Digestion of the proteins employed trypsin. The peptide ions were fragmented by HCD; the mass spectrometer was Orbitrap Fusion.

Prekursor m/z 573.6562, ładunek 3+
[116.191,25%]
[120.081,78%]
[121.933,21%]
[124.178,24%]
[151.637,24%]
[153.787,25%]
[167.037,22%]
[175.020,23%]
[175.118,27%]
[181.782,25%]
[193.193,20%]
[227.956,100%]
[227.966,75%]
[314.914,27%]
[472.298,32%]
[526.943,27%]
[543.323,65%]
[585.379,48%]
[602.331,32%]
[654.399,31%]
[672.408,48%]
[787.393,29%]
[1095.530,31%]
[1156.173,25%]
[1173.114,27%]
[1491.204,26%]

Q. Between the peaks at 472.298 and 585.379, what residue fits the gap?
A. Spacing 113.081 -> leucine or isoleucine (L/I), residue mass 113.084.

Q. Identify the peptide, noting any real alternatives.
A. [TMT6plex]-ELISFLDEPSAIR - 99%

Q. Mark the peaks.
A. 120.081 -> Imm-F, 175.118 -> y1, 472.298 -> b2, 543.323 -> y5, 585.379 -> b3, 654.399 -> b4-H2O, 672.408 -> b4, 787.393 -> y7

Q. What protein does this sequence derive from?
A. E3 ubiquitin-protein ligase Kcmf1 (Kcmf1, Q95RX5), residues 142 to 154.